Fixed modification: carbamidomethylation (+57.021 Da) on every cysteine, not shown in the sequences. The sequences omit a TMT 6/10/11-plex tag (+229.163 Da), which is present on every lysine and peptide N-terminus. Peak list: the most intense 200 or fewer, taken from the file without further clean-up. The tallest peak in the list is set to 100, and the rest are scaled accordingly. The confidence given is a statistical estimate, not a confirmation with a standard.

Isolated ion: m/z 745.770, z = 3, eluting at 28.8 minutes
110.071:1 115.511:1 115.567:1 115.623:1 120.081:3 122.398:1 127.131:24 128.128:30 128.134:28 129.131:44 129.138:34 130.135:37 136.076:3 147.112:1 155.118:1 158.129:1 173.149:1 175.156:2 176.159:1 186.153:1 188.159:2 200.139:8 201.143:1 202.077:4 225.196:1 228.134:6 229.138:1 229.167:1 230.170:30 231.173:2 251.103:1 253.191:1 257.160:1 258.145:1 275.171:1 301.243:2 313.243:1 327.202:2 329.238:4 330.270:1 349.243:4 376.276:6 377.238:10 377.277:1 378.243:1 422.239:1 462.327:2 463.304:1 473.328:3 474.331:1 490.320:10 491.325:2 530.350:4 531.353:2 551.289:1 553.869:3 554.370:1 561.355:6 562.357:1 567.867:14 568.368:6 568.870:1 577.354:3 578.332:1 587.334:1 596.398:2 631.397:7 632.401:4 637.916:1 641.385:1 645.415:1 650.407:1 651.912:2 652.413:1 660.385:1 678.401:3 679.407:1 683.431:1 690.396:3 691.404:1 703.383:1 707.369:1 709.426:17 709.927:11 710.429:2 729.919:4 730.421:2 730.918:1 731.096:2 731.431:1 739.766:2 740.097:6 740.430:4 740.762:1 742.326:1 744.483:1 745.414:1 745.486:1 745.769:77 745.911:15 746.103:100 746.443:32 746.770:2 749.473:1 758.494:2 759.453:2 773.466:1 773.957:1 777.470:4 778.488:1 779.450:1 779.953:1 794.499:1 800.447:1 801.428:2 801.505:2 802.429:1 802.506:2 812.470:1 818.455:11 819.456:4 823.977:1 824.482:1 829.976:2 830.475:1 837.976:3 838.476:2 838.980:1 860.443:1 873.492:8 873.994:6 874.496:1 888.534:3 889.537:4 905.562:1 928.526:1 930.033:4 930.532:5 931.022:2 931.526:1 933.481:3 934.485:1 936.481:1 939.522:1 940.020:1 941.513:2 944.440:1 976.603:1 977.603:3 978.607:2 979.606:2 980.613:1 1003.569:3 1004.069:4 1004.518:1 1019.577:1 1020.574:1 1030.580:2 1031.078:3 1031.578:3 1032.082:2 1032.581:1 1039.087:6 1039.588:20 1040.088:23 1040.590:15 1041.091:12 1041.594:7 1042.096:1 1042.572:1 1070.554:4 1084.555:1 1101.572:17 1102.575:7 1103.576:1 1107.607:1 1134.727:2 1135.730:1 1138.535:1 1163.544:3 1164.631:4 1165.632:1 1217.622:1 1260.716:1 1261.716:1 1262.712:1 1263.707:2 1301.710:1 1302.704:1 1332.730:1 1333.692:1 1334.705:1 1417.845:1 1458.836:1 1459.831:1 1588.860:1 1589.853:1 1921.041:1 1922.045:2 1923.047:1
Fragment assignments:
- y1 +K, 376.276
- y3 +AN, 561.355
- y4 +E, 690.396
- y5 +Q, 818.455
- y6 +D, 933.481
- y7 +A, 1004.518
- y8 +P, 1101.572
- y8++, 551.289
- y9 +K, 1458.836
- y9++, 729.919
- y10++ +V, 779.450
- y11++ +T, 829.976
- y13++ +IS, 930.033
- b1 +F, 377.238
- b2 +I, 490.320
- b3 +S, 577.354
- b4 +T, 678.401
- b5 +V, 777.470
- b6 +K, 1134.727
- b6++, 567.867
- b8++ +PA, 651.912
- b9 +D, 1417.845
- b9++, 709.426
- b11++ +QE, 837.976
- b12++ +A, 873.492
- y5-H2O, 800.447
- y5-NH3, 801.428
- y8-NH3, 1084.555
- b4-H2O, 660.385
- b5-H2O, 759.453
- a1, 349.243
- a2, 462.327
- a4, 650.407
- a5, 749.473
- prec-H2O+++, 739.766
- prec-NH3+++, 740.097
- prec+++, 745.769
- internal KPAD, 641.385
- internal STVK, 645.415
- imm F, 120.081
- intact tag, 230.170
- reporter ion, 127.131
- reporter ion, 128.128
- reporter ion, 128.134
- reporter ion, 129.131
- reporter ion, 129.138
- reporter ion, 130.135
- intact tag isotope, 231.173
- y1 isotope, 377.277
- b1 isotope, 378.243
- b2 isotope, 491.325
- y3 isotope, 562.357
- b6++ isotope, 568.368
- b6++ 2nd isotope, 568.870
- b8++ isotope, 652.413
- b4 isotope, 679.407
- y4 isotope, 691.404
- b9++ isotope, 709.927
- b9++ 2nd isotope, 710.429
- y9++ isotope, 730.421
- y9++ 2nd isotope, 730.918
- prec-NH3+++ isotope, 740.430
- prec-NH3+++ 2nd isotope, 740.762
- prec+++ isotope, 746.103
- prec+++ 2nd isotope, 746.443
- y10++ isotope, 779.953
- y5-NH3 isotope, 802.429
- y5 isotope, 819.456
- y11++ isotope, 830.475
- b11++ isotope, 838.476
- b11++ 2nd isotope, 838.980
- b12++ isotope, 873.994
- b12++ 2nd isotope, 874.496
- y13++ isotope, 930.532
- y6 isotope, 934.485
- y8 isotope, 1102.575
- y8 2nd isotope, 1103.576
- b6 isotope, 1135.730
- y9 isotope, 1459.831
Best hit: FISTVKPADQEANK, confident
PTMs: only the fixed ones
Chemical formula: C92[13C]12H170N21[15N]3O29
Observed mass: 2234.288 Da

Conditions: The sample was obtained from Chryseobacterium sp. P567. The sample: strain: WX1; material: cells; time: 24 h; medium: doxycycline degradation medium. The sample was digested using trypsin. Spectra were recorded on Orbitrap Exploris 480 using HCD fragmentation.